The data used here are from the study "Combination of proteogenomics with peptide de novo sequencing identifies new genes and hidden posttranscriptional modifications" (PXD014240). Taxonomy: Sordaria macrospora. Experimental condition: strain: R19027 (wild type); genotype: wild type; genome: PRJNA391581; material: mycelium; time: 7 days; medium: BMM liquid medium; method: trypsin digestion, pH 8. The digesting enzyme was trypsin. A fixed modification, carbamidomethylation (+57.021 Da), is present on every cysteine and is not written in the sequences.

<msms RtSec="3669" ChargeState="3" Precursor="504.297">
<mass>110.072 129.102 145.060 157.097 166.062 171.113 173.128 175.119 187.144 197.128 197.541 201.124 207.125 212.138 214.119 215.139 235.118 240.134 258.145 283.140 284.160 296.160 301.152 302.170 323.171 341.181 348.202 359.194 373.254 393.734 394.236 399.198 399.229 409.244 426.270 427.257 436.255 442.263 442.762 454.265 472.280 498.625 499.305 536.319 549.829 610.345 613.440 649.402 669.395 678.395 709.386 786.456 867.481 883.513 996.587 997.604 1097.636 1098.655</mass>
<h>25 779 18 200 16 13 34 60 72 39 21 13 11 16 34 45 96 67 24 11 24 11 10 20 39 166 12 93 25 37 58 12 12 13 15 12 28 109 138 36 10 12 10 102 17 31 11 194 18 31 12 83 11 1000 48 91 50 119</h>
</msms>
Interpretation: GVGSITLPHLYVVR, probability 99%
Explained intensity: 79% | Bonds covered: 11 of 13 | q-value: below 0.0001 | Protein: Protein transport protein SEC24 (SMACR_03493, A0A8S8ZGI0) | Position in protein: 892-905
Matched peaks:
mz,ion
883.513,y7
129.102,a2
157.097,b2
649.402,y5
442.263,y7^2+
536.319,y4
235.118,int. PH
359.194,int. GSIT
786.456,y6
187.144,int. IT-CO
240.134,int. GSI-H2O
175.119,y1
1097.636,y9
996.587,y8
215.139,int. IT
197.128,int. IT-H2O
393.734,y6^2+
214.119,b3
173.128,int. SI-CO
610.345,b7-H2O
373.254,y3
110.072,H immonium
258.145,int. GSI
284.160,int. SIT-H2O
302.170,int. SIT
669.395,y12-NH3^2+
145.060,int. GS
201.124,int. SI
498.625,prec-NH3^3+
348.202,int. LPH
283.140,b4-H2O
207.125,int. PH-CO
301.152,b4